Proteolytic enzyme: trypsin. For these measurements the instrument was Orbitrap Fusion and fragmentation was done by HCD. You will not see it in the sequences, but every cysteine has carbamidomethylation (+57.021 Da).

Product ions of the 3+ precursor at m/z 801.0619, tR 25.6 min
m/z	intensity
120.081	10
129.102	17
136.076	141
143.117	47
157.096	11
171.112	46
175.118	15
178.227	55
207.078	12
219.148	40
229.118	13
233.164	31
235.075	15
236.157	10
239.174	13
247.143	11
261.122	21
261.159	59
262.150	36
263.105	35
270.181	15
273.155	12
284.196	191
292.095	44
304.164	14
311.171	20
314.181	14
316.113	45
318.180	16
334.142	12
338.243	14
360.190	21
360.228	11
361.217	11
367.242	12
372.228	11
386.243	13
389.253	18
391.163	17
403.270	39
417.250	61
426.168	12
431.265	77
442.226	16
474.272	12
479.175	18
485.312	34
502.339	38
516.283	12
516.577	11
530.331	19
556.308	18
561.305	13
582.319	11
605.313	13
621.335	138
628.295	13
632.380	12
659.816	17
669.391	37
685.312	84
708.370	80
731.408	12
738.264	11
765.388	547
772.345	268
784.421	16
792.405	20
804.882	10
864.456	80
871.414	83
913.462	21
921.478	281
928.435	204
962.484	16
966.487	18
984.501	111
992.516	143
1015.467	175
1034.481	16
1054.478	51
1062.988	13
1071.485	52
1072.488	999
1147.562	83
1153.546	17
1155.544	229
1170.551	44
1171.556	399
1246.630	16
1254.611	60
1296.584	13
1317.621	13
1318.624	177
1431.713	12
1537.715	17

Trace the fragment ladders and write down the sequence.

Charge 3+ and m/z 801.0619 put the neutral mass of the precursor at 2400.164 Da.

y ladder, starting at 19.018 for water plus a proton, read from the C-terminus:
y1 175.118: +156.100 = R
y2 262.150: +87.032 = S
y3 361.217: +99.067 = V
y5 621.335: +260.118 = possibly L/I + M(+15.99), or P + Y (order not shown)
y6 708.370: +87.035 = S
y7 765.388: +57.018 = G
y8 864.456: +99.068 = V
y9 921.478: +57.022 = G
y10 992.516: +71.038 = A
y11 1155.544: +163.028 = M(+31.99)
y12 1254.611: +99.067 = V
Final y -> MH+: 1146.56 = a gap (residues unknown)

b series, reading in from the N-terminus, initial value a proton (1.007):
b ion 314.181: +313.174 = a gap (residues unknown)
b ion 556.308: +242.127 = possibly E + L/I, or K + N (order not shown)
b ion 669.391: +113.083 = L/I
b ion 784.421: +115.030 = D
b ion 913.462: +129.041 = E
b ion 984.501: +71.039 = A
b ion 1147.562: +163.061 = Y
b ion 1246.630: +99.068 = V
b ion 1537.715: +291.085 = possibly C(+57.02) + M (order not shown)

Reading, N- to C-terminus: <313.174><242.127>LDEAYVM[Dioxidation]AGVGS<260.118>VSR (unresolved stretches are given as masses). L = Leu or Ile.

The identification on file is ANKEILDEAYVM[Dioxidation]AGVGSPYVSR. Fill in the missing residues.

The gap of 313.174 is ANK, calculated 313.175.
The gap of 242.127 is EI, calculated 242.127.
The gap of 260.118 is PY, calculated 260.116.
The peptide's calculated mass is 2400.163 Da.

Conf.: 90%
Ion assignments:
- y_7, 765.39
- y_9, 921.48
- y_11, 1155.54
- y_10, 992.52
- imm. Y, 136.08
- y_5, 621.34
- b_9, 984.50
- b_10, 1147.56
- y_6, 708.37
- y_8, 864.46
- y_12, 1254.61
- internal-DEA, 316.11
- internal-M[Dioxidation]AG, 292.10
- b_6, 669.39
- y_2, 262.15
- b_8, 913.46
- internal-PYV, 360.19
- y_5^2, 311.17
- b_9-H2O, 966.49
- internal-DEAY, 479.18
- b_5, 556.31
- internal-VM[Dioxidation]AG, 391.16
- b_14, 1537.72
- b_11, 1246.63
- b_7, 784.42
- y_1, 175.12
- b_3, 314.18
- internal-VM[Dioxidation]A, 334.14
- internal-YVM[Dioxidation], 426.17
- y_3, 361.22